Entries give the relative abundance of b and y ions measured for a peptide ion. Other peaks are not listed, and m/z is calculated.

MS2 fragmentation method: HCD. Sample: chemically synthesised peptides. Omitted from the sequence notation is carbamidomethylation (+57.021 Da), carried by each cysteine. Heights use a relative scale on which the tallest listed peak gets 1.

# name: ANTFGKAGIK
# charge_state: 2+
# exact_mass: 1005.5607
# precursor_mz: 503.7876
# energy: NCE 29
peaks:
147.113	0.54 (y1)
186.087	0.73 (b2)
260.197	0.12 (y2)
287.135	0.34 (b3)
317.218	0.13 (y3)
360.724	0.05 (y7 2+)
388.255	0.25 (y4)
411.248	0.55 (y8 2+)
468.269	0.26 (y9 2+)
516.350	0.09 (y5)
573.372	1.00 (y6)
690.357	0.04 (b7)
720.440	0.81 (y7)
747.378	0.10 (b8)
821.488	0.78 (y8)
860.462	0.11 (b9)
//

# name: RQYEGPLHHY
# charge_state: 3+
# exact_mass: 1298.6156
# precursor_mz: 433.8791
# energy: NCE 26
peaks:
182.081	0.19 (y1)
228.603	0.05 (y3 2+)
285.167	0.42 (b2)
289.140	0.18 (b4 2+)
317.651	0.09 (b5 2+)
319.140	0.37 (y2)
333.672	0.69 (y5 2+)
362.182	0.76 (y6 2+)
366.177	0.03 (b6 2+)
426.704	0.02 (y7 2+)
448.230	1.00 (b3)
456.199	0.46 (y3)
491.249	0.09 (b8 2+)
508.235	0.01 (y8 2+)
559.778	0.16 (b9 2+)
569.283	0.32 (y4)
577.273	0.53 (b4)
634.294	0.83 (b5)
666.336	0.33 (y5)
723.357	0.43 (y6)
844.431	0.05 (b7)
852.400	0.03 (y7)
981.490	0.08 (b8)
//

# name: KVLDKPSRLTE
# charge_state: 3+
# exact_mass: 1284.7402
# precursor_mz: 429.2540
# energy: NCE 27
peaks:
148.060	0.14 (y1)
228.171	0.03 (b2)
249.108	0.05 (y2)
341.255	0.03 (b3)
351.693	0.59 (y6 2+)
415.740	0.24 (y7 2+)
456.282	0.15 (b4)
473.254	0.14 (y8 2+)
518.293	0.02 (y4)
529.796	0.71 (y9 2+)
569.851	0.05 (b10 2+)
579.330	1.00 (y10 2+)
584.377	0.07 (b5)
605.325	0.17 (y5)
702.378	0.69 (y6)
830.473	0.03 (y7)
945.500	0.07 (y8)
//

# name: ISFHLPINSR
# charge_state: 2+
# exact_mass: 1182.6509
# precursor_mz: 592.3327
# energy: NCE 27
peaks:
175.119	0.02 (y1)
201.123	0.03 (b2)
376.194	0.01 (y3)
418.741	0.24 (y7 2+)
485.251	0.24 (b4)
492.275	0.16 (y8 2+)
535.791	0.20 (y9 2+)
586.331	1.00 (y5)
598.335	0.27 (b5)
699.415	0.36 (y6)
836.474	0.14 (y7)
983.542	0.04 (y8)
1070.574	0.02 (y9)
//

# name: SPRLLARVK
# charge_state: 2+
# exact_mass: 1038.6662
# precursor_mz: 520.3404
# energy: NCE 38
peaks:
147.113	0.76 (y1)
185.092	0.19 (b2)
246.181	0.19 (y2)
341.193	0.29 (b3)
397.753	0.81 (b7 2+)
402.282	0.14 (y3)
428.298	0.10 (y7 2+)
447.288	0.14 (b8 2+)
473.319	0.33 (y4)
476.824	0.24 (y8 2+)
567.361	0.24 (b5)
586.404	0.52 (y5)
638.398	0.33 (b6)
699.488	1.00 (y6)
893.568	0.10 (b8)
//

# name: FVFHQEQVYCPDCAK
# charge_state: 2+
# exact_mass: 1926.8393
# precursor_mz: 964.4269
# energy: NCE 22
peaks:
147.113	0.06 (y1)
218.150	0.08 (y2)
247.144	0.06 (b2)
378.181	0.26 (y3)
531.271	0.25 (b4)
590.260	0.62 (y5)
659.330	0.31 (b5)
750.291	0.45 (y6)
767.824	0.97 (y12 2+)
788.373	0.20 (b6)
841.359	1.00 (y13 2+)
890.893	0.08 (y14 2+)
891.374	0.10 (b14 2+)
913.354	0.57 (y7)
916.431	0.20 (b7)
1012.423	0.18 (y8)
1015.500	0.42 (b8)
1140.481	0.21 (y9)
1178.563	0.46 (b9)
1269.524	0.38 (y10)
1338.594	0.44 (b10)
1397.582	0.28 (y11)
1534.641	0.07 (y12)
1550.673	0.19 (b12)
1781.741	0.04 (b14)
//

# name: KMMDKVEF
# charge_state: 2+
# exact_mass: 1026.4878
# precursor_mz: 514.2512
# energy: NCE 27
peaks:
166.086	0.30 (y1)
260.143	0.13 (b2)
295.129	0.12 (y2)
367.190	0.07 (b6 2+)
391.183	0.08 (b3)
394.197	0.04 (y3)
431.712	0.54 (b7 2+)
450.204	0.04 (y7 2+)
522.292	0.13 (y4)
634.305	0.21 (b5)
637.319	0.20 (y5)
733.374	0.36 (b6)
768.360	0.87 (y6)
862.416	0.22 (b7)
899.400	1.00 (y7)
//

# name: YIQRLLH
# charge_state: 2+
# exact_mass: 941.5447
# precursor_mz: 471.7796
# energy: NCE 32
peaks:
156.077	1.00 (y1)
269.161	0.09 (y2)
277.155	0.05 (b2)
281.161	0.03 (b4 2+)
333.706	0.04 (y5 2+)
382.245	0.02 (y3)
390.248	0.17 (y6 2+)
405.213	0.01 (b3)
538.346	0.11 (y4)
561.314	0.25 (b4)
666.405	0.79 (y5)
674.398	0.27 (b5)
779.489	0.28 (y6)
787.482	0.49 (b6)
//

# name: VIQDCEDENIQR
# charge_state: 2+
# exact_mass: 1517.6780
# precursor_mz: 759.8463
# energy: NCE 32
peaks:
175.119	0.32 (y1)
213.160	0.41 (b2)
303.178	0.44 (y2)
341.218	0.14 (b3)
416.262	0.18 (y3)
456.245	0.06 (b4)
530.305	0.36 (y4)
532.227	0.05 (y8 2+)
616.276	0.01 (b5)
653.770	0.09 (y10 2+)
659.347	0.50 (y5)
710.312	0.03 (y11 2+)
774.374	0.53 (y6)
903.417	0.38 (y7)
1063.447	0.61 (y8)
1178.474	1.00 (y9)
1216.515	0.01 (b10)
1306.533	0.57 (y10)
1419.617	0.02 (y11)
//

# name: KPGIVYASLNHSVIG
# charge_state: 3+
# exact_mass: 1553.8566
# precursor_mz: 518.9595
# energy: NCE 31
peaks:
189.123	0.33 (y2)
226.155	0.05 (b2)
365.218	0.01 (b7 2+)
396.261	0.07 (b4)
495.329	0.17 (b5)
512.283	0.03 (y5)
590.827	0.36 (b11 2+)
626.326	0.30 (y6)
634.343	1.00 (b12 2+)
658.392	0.15 (b6)
683.878	0.47 (b13 2+)
729.429	0.08 (b7)
739.410	0.02 (y7)
740.420	0.06 (b14 2+)
816.461	0.03 (b8)
826.442	0.05 (y8)
897.479	0.01 (y9)
929.545	0.02 (b9)
1043.588	0.11 (b10)
//

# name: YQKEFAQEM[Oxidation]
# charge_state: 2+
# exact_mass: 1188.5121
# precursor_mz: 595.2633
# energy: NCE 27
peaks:
166.053	1.00 (y1)
292.129	0.70 (b2)
295.096	0.61 (y2)
384.190	0.01 (b6 2+)
420.224	0.08 (b3)
423.154	0.22 (y3)
448.219	0.06 (b7 2+)
494.192	0.29 (y4)
512.740	0.09 (b8 2+)
513.732	0.05 (y8 2+)
549.267	0.29 (b4)
641.260	0.12 (y5)
696.335	0.29 (b5)
767.372	0.27 (b6)
770.303	0.06 (y6)
895.431	0.34 (b7)
898.398	0.94 (y7)
1024.473	0.27 (b8)
1026.456	0.10 (y8)
//

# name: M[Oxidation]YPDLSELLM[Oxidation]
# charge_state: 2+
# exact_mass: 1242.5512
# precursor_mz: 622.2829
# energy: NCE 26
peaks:
166.053	1.00 (y1)
279.137	0.53 (y2)
311.106	0.13 (b2)
392.221	0.11 (y3)
521.264	0.02 (y4)
523.186	0.03 (b4)
608.296	0.06 (y5)
636.270	0.09 (b5)
723.302	0.04 (b6)
852.344	0.20 (b7)
933.460	0.16 (y8)
965.428	0.39 (b8)
1078.513	0.29 (b9)
//

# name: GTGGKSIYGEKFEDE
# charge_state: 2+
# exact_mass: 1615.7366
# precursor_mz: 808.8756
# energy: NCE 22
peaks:
539.198	0.12 (y4)
601.330	0.25 (b7)
613.314	0.12 (b12 2+)
667.293	0.12 (y5)
677.836	0.50 (b13 2+)
729.841	0.25 (y13 2+)
735.349	1.00 (b14 2+)
764.394	0.12 (b8)
853.357	0.25 (y7)
1016.421	0.12 (y8)
//